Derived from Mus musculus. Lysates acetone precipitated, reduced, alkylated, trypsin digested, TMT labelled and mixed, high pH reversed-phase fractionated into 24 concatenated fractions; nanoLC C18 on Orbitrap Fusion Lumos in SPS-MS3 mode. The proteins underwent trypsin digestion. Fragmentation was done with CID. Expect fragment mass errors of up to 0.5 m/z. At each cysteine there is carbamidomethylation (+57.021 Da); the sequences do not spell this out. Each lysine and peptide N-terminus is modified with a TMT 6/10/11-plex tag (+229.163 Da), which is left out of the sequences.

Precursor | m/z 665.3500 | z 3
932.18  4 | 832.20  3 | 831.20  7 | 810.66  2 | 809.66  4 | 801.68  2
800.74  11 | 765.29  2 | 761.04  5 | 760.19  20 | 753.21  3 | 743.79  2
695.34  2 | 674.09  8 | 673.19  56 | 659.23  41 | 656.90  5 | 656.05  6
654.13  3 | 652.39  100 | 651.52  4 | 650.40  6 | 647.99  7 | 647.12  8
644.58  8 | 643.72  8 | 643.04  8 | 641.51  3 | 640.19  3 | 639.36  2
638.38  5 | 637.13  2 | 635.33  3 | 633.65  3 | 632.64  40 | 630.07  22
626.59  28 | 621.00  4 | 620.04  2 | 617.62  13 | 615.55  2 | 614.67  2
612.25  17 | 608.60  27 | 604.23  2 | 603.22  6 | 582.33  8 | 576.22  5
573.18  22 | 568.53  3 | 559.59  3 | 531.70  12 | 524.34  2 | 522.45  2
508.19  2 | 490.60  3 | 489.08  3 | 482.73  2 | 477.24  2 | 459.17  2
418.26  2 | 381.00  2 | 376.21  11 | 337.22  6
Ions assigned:
m/z 376.21: y1
m/z 489.08: y2
m/z 576.22: y3
m/z 673.19: y4
m/z 760.19: y5
m/z 831.20: y6
m/z 531.70: b7++
m/z 617.62: b9++
m/z 644.58: y11-H3PO4++
m/z 647.12: b4-H2O
m/z 418.26: b6-H3PO4++
m/z 568.53: b9-H3PO4++
m/z 608.60: b9-H2O++
m/z 612.25: b10-H3PO4++
m/z 652.39: b10-H2O++
m/z 800.74: b13-H2O++
m/z 573.18: b8-H2O++ or y9-H3PO4++
m/z 632.64: precursor-H3PO4+++
m/z 659.23: precursor-H2O+++
m/z 674.09: y4 13C
m/z 761.04: y5 13C
m/z 832.20: y6 13C
Candidate peptides:
1) LQHGST[Phospho]ETASPSIK | 65%
2) LQHGS[Phospho]TETASPSIK | 30%
Same sequence; the site is what is uncertain.
Protein: Neuron navigator 1 (Nav1, Q8CH77)
Location: 1254-1267
Observed mass: 1993.028 Da